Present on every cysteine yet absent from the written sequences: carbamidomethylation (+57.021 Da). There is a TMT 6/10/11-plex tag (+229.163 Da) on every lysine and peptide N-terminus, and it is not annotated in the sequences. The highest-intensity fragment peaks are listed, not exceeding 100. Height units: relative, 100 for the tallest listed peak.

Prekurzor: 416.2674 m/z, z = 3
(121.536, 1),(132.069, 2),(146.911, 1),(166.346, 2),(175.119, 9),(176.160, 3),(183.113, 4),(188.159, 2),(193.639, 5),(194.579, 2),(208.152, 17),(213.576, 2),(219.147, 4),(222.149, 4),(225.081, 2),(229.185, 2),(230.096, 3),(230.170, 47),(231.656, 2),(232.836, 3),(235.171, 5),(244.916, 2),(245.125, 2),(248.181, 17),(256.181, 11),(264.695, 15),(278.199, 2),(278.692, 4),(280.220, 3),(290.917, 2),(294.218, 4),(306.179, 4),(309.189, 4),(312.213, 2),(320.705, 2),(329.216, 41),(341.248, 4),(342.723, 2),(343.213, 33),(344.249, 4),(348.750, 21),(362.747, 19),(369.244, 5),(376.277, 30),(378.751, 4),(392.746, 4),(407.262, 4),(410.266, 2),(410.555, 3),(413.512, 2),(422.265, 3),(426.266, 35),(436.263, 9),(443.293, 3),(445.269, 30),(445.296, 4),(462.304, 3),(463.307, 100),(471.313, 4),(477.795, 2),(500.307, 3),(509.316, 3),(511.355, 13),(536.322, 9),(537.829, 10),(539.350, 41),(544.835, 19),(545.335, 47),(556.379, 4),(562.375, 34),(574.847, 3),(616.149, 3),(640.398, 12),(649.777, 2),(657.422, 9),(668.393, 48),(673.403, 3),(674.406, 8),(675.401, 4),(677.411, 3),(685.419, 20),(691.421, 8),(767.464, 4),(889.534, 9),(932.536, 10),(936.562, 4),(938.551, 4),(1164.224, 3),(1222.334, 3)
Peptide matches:
  RGLEVSK (99%)
Mods: only the fixed ones
Calculated monoisotopic mass: 1245.7811 Da
Protein match: Coronin-1B (CORO1B, Q9BR76)
Position in protein: 325-331
Observed mass: 1245.780 Da
Assigned peaks: 463.31 (y2+), 668.39 (b4-NH3+), 230.17 (intact tag), 539.35 (b3-NH3+), 426.27 (b2-NH3+), 562.38 (y3+), 343.21 (b4++), 376.28 (y1+), 685.42 (b4+), 436.26 (b6++), 657.42 (a4+), 691.42 (y4+), 193.64 (b1++), 767.46 (b5-NH3+), 222.15 (b2++), 445.30 (y2-H2O+), 392.75 (b5++), 556.38 (b3+), 278.69 (b3++), 422.27 (y6-H2O++), 443.29 (b2+), 673.40 (y4-H2O+), 410.27 (precursor-H2O+++)

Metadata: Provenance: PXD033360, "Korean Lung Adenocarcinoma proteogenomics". The specimen is from Homo sapiens. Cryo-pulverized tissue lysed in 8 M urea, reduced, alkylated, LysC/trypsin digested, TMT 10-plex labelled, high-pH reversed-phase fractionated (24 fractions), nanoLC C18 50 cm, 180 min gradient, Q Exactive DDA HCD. Conditions of this sample: material: lung tissue; clinical group: never-smoker lung adenocarcinoma without EGFR or ALK alteration; extract: tryptic peptides, high-pH reversed-phase fraction, global proteome; fraction: 5. The sample was digested using trypsin. Acquired on Q Exactive with HCD.